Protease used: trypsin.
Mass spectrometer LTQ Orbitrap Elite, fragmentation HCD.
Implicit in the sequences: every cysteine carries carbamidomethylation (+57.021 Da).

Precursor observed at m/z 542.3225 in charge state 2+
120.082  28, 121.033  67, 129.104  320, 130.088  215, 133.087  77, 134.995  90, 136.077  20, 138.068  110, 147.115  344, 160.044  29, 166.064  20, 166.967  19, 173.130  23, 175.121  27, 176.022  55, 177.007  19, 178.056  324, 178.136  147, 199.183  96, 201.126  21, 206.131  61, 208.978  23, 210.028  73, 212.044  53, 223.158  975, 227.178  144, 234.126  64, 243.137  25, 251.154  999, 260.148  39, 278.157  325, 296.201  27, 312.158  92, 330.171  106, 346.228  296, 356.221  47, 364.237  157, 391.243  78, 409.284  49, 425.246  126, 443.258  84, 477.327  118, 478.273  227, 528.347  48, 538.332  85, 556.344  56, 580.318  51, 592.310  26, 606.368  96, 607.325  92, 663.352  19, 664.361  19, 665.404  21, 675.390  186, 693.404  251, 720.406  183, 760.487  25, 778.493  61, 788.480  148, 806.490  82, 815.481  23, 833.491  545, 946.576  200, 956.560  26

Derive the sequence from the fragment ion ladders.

Neutral precursor mass: 1082.630 Da, from m/z 542.3225 at charge 2+.

Reading from the C-terminal end, the y series starts at water plus a proton (19.018):
y1 147.115: +128.097 = K
y2 278.157: +131.042 = M
y3 391.243: +113.086 = L/I
y4 478.273: +87.030 = S
y5 607.325: +129.052 = E
y6 720.406: +113.081 = L/I
y7 833.491: +113.085 = L/I
y8 946.576: +113.085 = L/I
Interval from the last y ion to the full peptide (MH+): 137.06 = H

b ladder, read from the N-terminal end, beginning with a proton (1.007):
b2 251.154: +250.147 = tentatively H + L/I, order unknown
b3 364.237: +113.083 = L/I
b4 477.327: +113.090 = L/I
b5 606.368: +129.041 = E
b6 693.404: +87.036 = S
b7 806.490: +113.086 = L/I
Between the last b ion and the whole peptide (MH+ - H2O): 259.14 = tentatively K + M, order unknown

This spectrum was matched to HLLLESLMK, which has a computed mass of 1082.616 Da. The steps do not tell L from I, so the letters chosen there are not shown by the ladders.

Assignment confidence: probable
Matched peaks:
129.104	y1-H2O
130.088	y1-NH3
147.115	y1
173.130	int(SL-CO)
199.183	int(LL-CO)
201.126	int(SL)
223.158	a2
227.178	int(LL)
243.137	int(LE)
251.154	b2
260.148	y2-H2O
278.157	y2
312.158	int(LES-H2O)
330.171	int(LES)
346.228	b3-H2O
356.221	int(LLE)
364.237	b3
391.243	y3
443.258	int(LLES)
477.327	b4
478.273	y4
606.368	b5
607.325	y5
665.404	a6
675.390	b6-H2O
693.404	b6
720.406	y6
778.493	a7
788.480	b7-H2O
806.490	b7
815.481	y7-H2O
833.491	y7
946.576	y8